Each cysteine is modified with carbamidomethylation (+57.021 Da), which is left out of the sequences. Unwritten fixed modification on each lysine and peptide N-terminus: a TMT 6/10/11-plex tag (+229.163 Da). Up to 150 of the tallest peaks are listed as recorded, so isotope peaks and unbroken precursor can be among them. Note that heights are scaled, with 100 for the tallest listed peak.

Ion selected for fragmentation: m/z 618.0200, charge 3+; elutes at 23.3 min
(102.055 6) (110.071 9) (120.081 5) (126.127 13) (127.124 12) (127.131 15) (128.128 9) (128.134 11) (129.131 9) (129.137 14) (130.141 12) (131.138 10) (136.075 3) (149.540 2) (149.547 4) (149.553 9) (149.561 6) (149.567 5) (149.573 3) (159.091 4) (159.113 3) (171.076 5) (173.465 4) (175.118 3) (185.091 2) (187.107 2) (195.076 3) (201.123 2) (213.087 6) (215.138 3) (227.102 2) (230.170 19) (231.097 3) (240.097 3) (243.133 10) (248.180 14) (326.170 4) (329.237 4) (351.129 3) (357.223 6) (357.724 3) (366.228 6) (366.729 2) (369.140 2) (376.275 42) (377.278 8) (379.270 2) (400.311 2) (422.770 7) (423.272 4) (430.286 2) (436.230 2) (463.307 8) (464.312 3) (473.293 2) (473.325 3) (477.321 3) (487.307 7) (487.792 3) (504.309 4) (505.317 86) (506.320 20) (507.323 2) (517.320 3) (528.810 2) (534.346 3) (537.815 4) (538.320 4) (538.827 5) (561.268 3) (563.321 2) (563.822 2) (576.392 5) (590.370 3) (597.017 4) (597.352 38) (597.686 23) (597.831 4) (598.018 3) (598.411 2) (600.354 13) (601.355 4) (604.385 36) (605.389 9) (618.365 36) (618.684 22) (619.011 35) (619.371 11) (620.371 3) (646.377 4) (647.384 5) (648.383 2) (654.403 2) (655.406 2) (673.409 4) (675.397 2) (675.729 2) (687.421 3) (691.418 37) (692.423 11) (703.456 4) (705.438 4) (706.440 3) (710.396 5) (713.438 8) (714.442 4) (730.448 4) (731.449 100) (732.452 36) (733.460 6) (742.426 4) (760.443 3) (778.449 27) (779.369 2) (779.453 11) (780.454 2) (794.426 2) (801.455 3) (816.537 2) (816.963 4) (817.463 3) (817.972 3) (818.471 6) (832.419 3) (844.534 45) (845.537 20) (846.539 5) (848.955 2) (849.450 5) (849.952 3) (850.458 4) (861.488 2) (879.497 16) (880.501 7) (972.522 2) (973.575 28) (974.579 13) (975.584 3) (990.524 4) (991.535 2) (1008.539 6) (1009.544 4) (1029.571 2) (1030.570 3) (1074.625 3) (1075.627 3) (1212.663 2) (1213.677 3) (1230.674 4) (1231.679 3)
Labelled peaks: 102.06 (immonium E), 126.13 (tag reporter), 127.12 (tag reporter), 127.13 (tag reporter), 128.13 (tag reporter), 128.13 (tag reporter), 129.13 (tag reporter), 129.14 (tag reporter), 130.14 (tag reporter), 131.14 (tag reporter), 159.11 (int. SV-CO), 187.11 (int. SV), 213.09 (int. ET-H2O), 215.14 (int. TL), 230.17 (intact tag), 231.10 (int. ET), 243.13 (int. LE), 329.24 (b1), 376.28 (y1), 377.28 (y1 iso1), 430.29 (b2), 487.31 (y2-H2O), 505.32 (y2), 506.32 (y2 iso1), 507.32 (y2 iso2), 517.32 (b3), 600.35 (b4-H2O), 601.36 (b4-H2O iso1), 604.39 (y3), 605.39 (y3 iso1), 673.41 (y4-H2O), 691.42 (y4), 692.42 (y4 iso1), 703.46 (a5), 713.44 (b5-H2O), 714.44 (b5-H2O iso1), 731.45 (b5), 732.45 (b5 iso1), 733.46 (b5 iso2), 760.44 (y5-H2O), 778.45 (y5), 779.45 (y5 iso1), 780.45 (y5 iso2), 816.54 (a6), 844.53 (b6), 845.54 (b6 iso1), 846.54 (b6 iso2), 861.49 (y6-H2O), 879.50 (y6), 880.50 (y6 iso1), 973.58 (b7), 974.58 (b7 iso1), 975.58 (b7 iso2), 990.52 (y7-H2O), 991.54 (y7-H2O iso1), 1008.54 (y7), 1009.54 (y7 iso1), 1074.63 (b8), 1075.63 (b8 iso1), 1230.67 (b10-H2O), 1231.68 (b10-H2O iso1)
Candidates, best first:
  VTSTLLETSSVEK	good, 90%
Explained intensity: 64%
Cleavages seen: 11 of 12
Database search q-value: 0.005
From protein: Proteasome alpha-type subunits domain-containing protein (CTHT_0029600, G0S8E5)

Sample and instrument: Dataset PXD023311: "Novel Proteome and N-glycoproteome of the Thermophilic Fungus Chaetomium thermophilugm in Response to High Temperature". Organism(s): Thermochaetoides thermophila. Conditions of this sample: strain: CGMCC 3.17990; material: mycelium; medium: CCM medium; time: 3 days growth; temperature: 30, 50 and 55 °C mixed in one TMT set; fraction: 2. Proteolysis was carried out with trypsin. Mass spectrometer: Q Exactive Plus. Fragmentation method: HCD.